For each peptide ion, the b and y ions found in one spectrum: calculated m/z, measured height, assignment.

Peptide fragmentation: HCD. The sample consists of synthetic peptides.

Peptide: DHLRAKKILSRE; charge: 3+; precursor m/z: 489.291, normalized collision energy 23
[
(148.060;28) [y1]
(253.093;27) [b2]
(309.184;13) [y5++]
(361.209;24) [b6++]
(366.177;7) [b3]
(373.232;58) [y6++]
(391.194;14) [y3]
(425.256;100) [b7++]
(481.798;84) [b8++]
(504.278;70) [y4]
(538.340;18) [b9++]
(607.391;52) [y10++]
(617.362;71) [y5]
(721.410;38) [b6]
(745.457;10) [y6]
]

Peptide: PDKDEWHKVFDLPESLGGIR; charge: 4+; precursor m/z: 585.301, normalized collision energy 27
[
(345.224;4) [y3]
(402.246;30) [y4]
(414.732;17) [y8++]
(504.249;6) [b12+++]
(515.330;8) [y5]
(536.600;9) [b13+++]
(579.614;6) [b14+++]
(585.318;100) [y15+++]
(602.362;19) [y6]
(608.625;3) [b15+++]
(699.328;3) [b11++]
(731.405;11) [y7]
(755.870;27) [b12++]
(828.457;7) [y8]
(868.918;5) [b14++]
(912.434;8) [b15++]
]

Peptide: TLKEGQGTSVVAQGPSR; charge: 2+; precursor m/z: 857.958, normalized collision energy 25
[
(343.234;10) [b3]
(359.204;8) [y3]
(416.225;14) [y4]
(472.277;22) [b4]
(615.321;14) [y6]
(657.357;24) [b6]
(714.378;26) [b7]
(714.389;26) [y7]
(750.892;100) [y15++]
(900.490;10) [y9]
(1001.526;10) [b10]
(1058.559;38) [y11]
(1100.595;14) [b11]
(1243.639;26) [y13]
(1299.690;23) [b13]
(1372.682;12) [y14]
]

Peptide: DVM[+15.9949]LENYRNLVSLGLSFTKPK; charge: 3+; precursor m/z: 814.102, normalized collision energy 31
[
(147.113;23) [y1]
(215.103;44) [b2]
(244.166;63) [y2]
(362.138;88) [b3]
(372.261;18) [y3]
(439.261;14) [y8++]
(473.308;22) [y4]
(475.222;19) [b4]
(539.319;10) [y10++]
(576.261;28) [b9++]
(604.265;10) [b5]
(620.377;20) [y5]
(632.803;41) [b10++]
(707.409;73) [y6]
(725.853;9) [b12++]
(782.395;14) [b13++]
(820.493;17) [y7]
(861.999;11) [y15++]
(877.514;100) [y8]
(919.020;29) [y16++]
(983.541;44) [y17++]
(990.598;25) [y9]
(1037.472;6) [b8]
(1040.083;41) [y18++]
(1077.630;92) [y10]
(1113.601;26) [y19++]
(1151.515;32) [b9]
(1176.699;18) [y11]
(1264.599;27) [b10]
(1363.667;15) [b11]
(1450.699;14) [b12]
]

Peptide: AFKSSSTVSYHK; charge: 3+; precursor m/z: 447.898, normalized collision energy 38
[
(147.113;18) [y1]
(219.113;11) [b2]
(267.637;8) [y4++]
(284.172;100) [y2]
(317.171;3) [y5++]
(347.208;3) [b3]
(367.695;1) [y6++]
(411.211;2) [y7++]
(434.240;11) [b4]
(447.235;27) [y3]
(498.243;3) [y9++]
(521.272;8) [b5]
(534.267;99) [y4]
(608.304;9) [b6]
(633.336;29) [y5]
(709.352;12) [b7]
(734.383;7) [y6]
(821.415;6) [y7]
(908.447;4) [y8]
(995.479;12) [y9]
]

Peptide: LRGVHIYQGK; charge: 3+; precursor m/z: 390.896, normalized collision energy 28
[
(147.113;37) [y1]
(204.134;30) [y2]
(282.174;100) [b5++]
(304.674;6) [y5++]
(332.193;13) [y3]
(338.716;34) [b6++]
(373.203;20) [y6++]
(420.248;24) [b7++]
(426.282;37) [b4]
(451.248;6) [y8++]
(484.277;16) [b8++]
(495.256;85) [y4]
(512.788;15) [b9++]
(563.341;100) [b5]
(608.340;51) [y5]
(676.425;16) [b6]
(839.489;11) [b7]
]

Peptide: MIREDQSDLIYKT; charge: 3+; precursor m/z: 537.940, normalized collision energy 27
[
(120.066;51) [y1]
(201.120;11) [b3++]
(245.132;19) [b2]
(248.160;61) [y2]
(262.658;9) [y4++]
(319.200;13) [y5++]
(323.155;8) [b5++]
(387.184;34) [b6++]
(401.233;8) [b3]
(411.224;100) [y3]
(430.700;26) [b7++]
(488.214;58) [b8++]
(524.308;99) [y4]
(544.756;20) [b9++]
(601.298;5) [b10++]
(637.392;50) [y5]
(645.302;36) [b5]
(684.344;37) [y11++]
(740.886;35) [y12++]
(746.877;13) [b12++]
(752.419;38) [y6]
(773.361;36) [b6]
(839.451;36) [y7]
(860.393;11) [b7]
(975.420;84) [b8]
(1088.504;36) [b9]
(1201.588;14) [b10]
]

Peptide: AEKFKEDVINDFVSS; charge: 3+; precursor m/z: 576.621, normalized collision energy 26
[
(106.050;27) [y1]
(193.082;100) [y2]
(201.087;8) [b2]
(292.150;3) [y3]
(329.182;2) [b3]
(367.198;1) [b6++]
(424.711;2) [b7++]
(439.219;1) [y4]
(474.245;3) [b8++]
(530.787;4) [b9++]
(587.809;5) [b10++]
(604.345;2) [b5]
(645.322;75) [b11++]
(718.856;62) [b12++]
(733.388;3) [b6]
(764.388;1) [y13++]
(768.391;32) [b13++]
(811.907;8) [b14++]
(848.415;2) [b7]
(947.483;7) [b8]
(1060.567;5) [b9]
(1174.610;1) [b10]
(1289.637;2) [b11]
(1436.706;2) [b12]
]

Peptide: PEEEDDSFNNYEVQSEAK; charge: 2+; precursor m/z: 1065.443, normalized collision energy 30
[
(147.113;20) [y1]
(218.150;48) [y2]
(227.103;100) [b2]
(347.193;19) [y3]
(356.145;85) [b3]
(434.225;98) [y4]
(485.188;58) [b4]
(562.283;96) [y5]
(600.215;67) [b5]
(661.352;84) [y6]
(715.242;68) [b6]
(790.394;70) [y7]
(802.274;21) [b7]
(949.342;13) [b8]
(952.395;8) [y16++]
(953.457;57) [y8]
(1063.385;12) [b9]
(1067.500;49) [y9]
(1177.428;21) [b10]
(1181.543;72) [y10]
(1328.612;50) [y11]
(1340.491;13) [b11]
(1415.644;56) [y12]
(1469.534;12) [b12]
(1530.671;24) [y13]
(1568.602;10) [b13]
(1645.698;24) [y14]
(1774.740;10) [y15]
(1903.783;12) [y16]
]